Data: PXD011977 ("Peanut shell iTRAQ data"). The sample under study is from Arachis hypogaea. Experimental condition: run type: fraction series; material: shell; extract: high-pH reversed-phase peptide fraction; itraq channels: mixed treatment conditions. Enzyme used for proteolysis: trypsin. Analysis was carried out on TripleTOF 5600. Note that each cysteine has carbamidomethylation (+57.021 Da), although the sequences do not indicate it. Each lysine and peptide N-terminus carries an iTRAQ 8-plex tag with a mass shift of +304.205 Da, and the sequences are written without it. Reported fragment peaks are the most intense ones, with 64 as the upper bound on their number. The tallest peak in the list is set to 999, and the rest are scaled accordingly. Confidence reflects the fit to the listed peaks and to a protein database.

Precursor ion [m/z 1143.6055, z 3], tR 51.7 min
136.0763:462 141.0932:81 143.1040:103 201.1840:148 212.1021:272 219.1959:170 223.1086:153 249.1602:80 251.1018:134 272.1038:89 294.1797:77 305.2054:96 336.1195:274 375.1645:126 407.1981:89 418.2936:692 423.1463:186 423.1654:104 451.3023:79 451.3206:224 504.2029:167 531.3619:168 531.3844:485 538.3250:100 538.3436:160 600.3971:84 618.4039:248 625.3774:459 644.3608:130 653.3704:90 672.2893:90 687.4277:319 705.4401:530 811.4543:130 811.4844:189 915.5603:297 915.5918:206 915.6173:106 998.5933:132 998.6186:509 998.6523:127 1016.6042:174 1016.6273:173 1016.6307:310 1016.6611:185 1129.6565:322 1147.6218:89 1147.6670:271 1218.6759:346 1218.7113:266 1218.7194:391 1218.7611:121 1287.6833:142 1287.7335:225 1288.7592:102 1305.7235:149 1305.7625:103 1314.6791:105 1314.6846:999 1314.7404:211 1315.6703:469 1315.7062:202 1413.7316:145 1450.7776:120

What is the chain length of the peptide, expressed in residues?
Its length is 26 residues.

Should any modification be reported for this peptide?
The answer is no.

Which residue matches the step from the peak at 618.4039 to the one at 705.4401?
Observed difference: 87.0362. Matching residue: serine (S). Residue mass: 87.0320.

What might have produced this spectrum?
{"LISSPLTMASYGDVIYVPNYESVSSK": 0.99}

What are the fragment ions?
136.0763 is imm(Y) | 212.1021 is int(PN) | 223.1086 is int(SY-CO) | 251.1018 is int(SY) | 336.1195 is int(YGD) | 375.1645 is int(PNY) | 418.2936 is b1 | 423.1463 is int(SYGD) | 451.3206 is y1 | 504.2029 is int(PNYE) | 531.3844 is b2 | 538.3436 is y2 | 600.3971 is b3-H2O | 618.4039 is b3 | 625.3774 is y3 | 687.4277 is b4-H2O | 705.4401 is b4 | 811.4844 is y5 | 915.5918 is b6 | 998.6186 is b7-H2O | 1016.6307 is b7 | 1129.6565 is b8-H2O | 1147.6670 is b8 | 1218.7113 is b9 | 1287.7335 is b10-H2O | 1305.7235 is b10 | 1314.6846 is y9 | 1315.6703 is y9 isotope | 1315.7062 is y9 isotope | 1413.7316 is y10 | 1450.7776 is b11-H2O

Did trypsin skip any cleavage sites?
It has none.

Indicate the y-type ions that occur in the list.
y1, y2, y3, y5, y9 and y10.

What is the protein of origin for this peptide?
Complex III subunit II (Ahy_A03g014535, A0A445DY18), residues 486 to 511; number of other genes with the same peptide: 1.

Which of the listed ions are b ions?
b1, b2, b3, b4, b6, b7, b8, b9 and b10.